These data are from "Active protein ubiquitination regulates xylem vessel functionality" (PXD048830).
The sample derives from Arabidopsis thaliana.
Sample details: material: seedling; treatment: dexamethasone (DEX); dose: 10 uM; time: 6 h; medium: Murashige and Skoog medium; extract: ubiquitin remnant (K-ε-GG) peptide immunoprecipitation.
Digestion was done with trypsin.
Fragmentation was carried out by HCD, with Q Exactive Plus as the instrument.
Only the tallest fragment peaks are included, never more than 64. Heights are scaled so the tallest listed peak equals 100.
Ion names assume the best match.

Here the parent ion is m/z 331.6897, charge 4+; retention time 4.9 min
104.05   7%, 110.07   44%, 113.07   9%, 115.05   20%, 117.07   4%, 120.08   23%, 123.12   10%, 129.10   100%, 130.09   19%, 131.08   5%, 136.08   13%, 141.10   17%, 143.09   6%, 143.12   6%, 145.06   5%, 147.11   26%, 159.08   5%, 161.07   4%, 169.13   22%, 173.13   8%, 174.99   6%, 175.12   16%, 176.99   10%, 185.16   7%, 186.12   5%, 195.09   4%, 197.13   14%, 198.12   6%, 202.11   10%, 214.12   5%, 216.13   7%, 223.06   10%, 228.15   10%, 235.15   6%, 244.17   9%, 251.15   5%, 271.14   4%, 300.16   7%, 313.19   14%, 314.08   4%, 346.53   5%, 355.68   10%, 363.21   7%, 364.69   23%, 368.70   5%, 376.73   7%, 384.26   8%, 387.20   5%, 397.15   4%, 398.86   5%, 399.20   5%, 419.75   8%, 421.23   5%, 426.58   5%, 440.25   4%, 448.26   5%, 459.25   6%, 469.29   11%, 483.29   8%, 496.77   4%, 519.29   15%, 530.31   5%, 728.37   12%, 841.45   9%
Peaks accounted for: 129.10 -> y1-H2O, 110.07 -> Imm-H, 147.11 -> y1, 364.69 -> y7 2+, 130.09 -> y1-NH3, 519.29 -> y10 2+, 728.37 -> y7, 469.29 -> y4, 355.68 -> y7-H2O 2+, 841.45 -> y8, 483.29 -> b5, 235.15 -> y4 2+, 131.08 -> a2, 421.23 -> y8 2+, 346.53 -> y10 3+, 159.08 -> b2, 397.15 -> int GSDH, 496.77 -> b10 2+
Leading candidate: ASKPVLGSDHGKK
P(correct): 99%
PTMs: none | Elemental formula: C57H98N18O18 | Calculated monoisotopic mass: 1322.7306 Da | Explained intensity: 45% | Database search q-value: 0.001 | Measured neutral mass: 1322.730 Da | Residues whose order the peaks leave open: A1-S2, P4-V5, G7-D9, G11-K12